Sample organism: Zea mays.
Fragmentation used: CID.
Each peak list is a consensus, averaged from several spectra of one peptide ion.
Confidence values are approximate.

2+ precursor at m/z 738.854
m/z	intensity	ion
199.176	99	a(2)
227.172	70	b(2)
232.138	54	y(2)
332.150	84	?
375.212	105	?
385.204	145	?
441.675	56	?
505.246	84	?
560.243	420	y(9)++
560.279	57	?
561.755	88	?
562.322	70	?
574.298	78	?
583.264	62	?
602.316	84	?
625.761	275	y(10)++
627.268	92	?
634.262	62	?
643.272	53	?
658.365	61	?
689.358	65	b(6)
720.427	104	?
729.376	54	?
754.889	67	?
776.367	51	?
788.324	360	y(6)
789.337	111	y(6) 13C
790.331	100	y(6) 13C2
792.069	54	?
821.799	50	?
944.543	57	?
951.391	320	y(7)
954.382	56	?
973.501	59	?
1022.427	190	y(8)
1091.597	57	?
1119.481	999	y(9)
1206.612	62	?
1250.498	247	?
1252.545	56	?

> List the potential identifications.
ILMPAYYMFDGR (very strong)

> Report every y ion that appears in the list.
y2, y6, y7, y8, y9 and y10.

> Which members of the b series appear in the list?
b2 and b6.